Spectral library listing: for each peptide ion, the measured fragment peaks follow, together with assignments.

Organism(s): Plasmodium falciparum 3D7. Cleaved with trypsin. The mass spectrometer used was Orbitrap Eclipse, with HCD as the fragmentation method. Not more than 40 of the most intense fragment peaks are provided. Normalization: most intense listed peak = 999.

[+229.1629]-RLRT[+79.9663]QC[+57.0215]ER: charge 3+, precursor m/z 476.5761
110.071 193
112.087 240 imm(R-NH3)
115.087 210
158.092 173 y1-NH3
175.119 739 y1
176.160 174
204.631 280
213.637 378
230.170 553 cleaved tag
270.658 364
307.221 178
312.177 207
317.202 181
342.177 145
344.250 134
359.204 229
361.237 205
369.245 136
369.751 156 b4-H3PO4(2+)
376.276 184
427.779 133
429.910 287
432.567 138
435.914 190
438.242 978
443.917 827 p-H3PO4(3+)
444.247 999 p-H3PO4(3+) M+1
446.236 261
449.921 668
454.261 207
464.192 172 y3
577.797 230
586.805 131
587.321 215
592.251 352 y4
593.304 178
595.835 177
662.326 137
675.288 297 y5-H3PO4
680.337 245
Certainty: 0.99

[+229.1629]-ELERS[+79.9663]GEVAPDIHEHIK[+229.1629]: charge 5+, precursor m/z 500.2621
110.071 496 imm(H)
213.087 244 internal PD
223.155 103 internal IH-CO
230.170 357 cleaved tag
239.114 93 internal HE-CO
249.098 138 internal HE-H2O
251.150 159 internal IH
267.109 290 internal HE
313.713 111 y3(2+)
359.213 167 b1
366.177 105 internal DIH
376.276 999 y1
379.224 125 b4(2+)
380.193 129 internal IHE
386.157 122
413.735 188 b5-H3PO4(2+)
442.245 276 b6-H3PO4(2+)
446.764 298 y5(2+)
462.723 100 b5(2+)
463.229 122 internal PDIH
472.298 100 b2
489.360 631 y2
492.769 414
503.306 160 y6(2+)
506.767 613 b7-H3PO4(2+)
515.772 291
541.758 411
542.303 401
551.309 164
555.755 986 b7(2+)
556.301 161 b8-H3PO4(2+)
560.819 160 y7(2+)
591.292 422
601.339 148 b3
605.289 274 b8(2+)
609.346 224 y8(2+)
626.419 651 y3
640.808 91 b9(2+)
697.859 91 b11-H3PO4(2+)
755.461 322 y4
Certainty: 0.99